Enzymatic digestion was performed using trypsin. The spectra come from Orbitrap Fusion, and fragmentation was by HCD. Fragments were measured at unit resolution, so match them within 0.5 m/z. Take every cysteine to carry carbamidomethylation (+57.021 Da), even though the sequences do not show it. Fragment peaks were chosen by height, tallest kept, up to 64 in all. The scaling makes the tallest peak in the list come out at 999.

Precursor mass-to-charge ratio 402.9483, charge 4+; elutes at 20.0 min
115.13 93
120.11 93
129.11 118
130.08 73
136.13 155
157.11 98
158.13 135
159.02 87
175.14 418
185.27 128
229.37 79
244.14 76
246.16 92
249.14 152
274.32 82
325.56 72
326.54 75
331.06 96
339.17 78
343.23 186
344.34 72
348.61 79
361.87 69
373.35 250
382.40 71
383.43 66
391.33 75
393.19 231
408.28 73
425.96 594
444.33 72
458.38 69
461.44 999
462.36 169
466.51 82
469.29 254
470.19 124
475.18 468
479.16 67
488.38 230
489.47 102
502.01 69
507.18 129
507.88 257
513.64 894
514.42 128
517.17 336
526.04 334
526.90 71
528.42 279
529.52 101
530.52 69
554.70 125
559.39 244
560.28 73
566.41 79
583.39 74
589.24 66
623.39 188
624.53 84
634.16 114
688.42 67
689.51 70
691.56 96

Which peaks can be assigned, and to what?
Imm-F (120.11); y1-H2O (157.11); y1-NH3 (158.13); y1 (175.14); y2 (246.16); b3 (343.23); y3 (393.19); y7^2+ (425.96); b4 (444.33); y8^2+ (461.44); y12^3+ (475.18); y13^3+ (513.64); y9^2+ (526.04); b5 (559.39); b5 isotope (560.28); y10^2+ (583.39); y5 (623.39); y5 isotope (624.53); y11^2+ (634.16); b6 (688.42)

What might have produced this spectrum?
ADRTDEAARTEFAR
Chance of being right: 99%

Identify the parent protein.
Cytochrome d terminal oxidase, subunit I (cydA, A0A2N9AVD9), residues 335 to 348 (other genes whose proteins hold it: 1).

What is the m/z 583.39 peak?
For m/z 583.39, the assignment is y10^2+: the last 10 residues (DEAARTEFAR), charge 2+.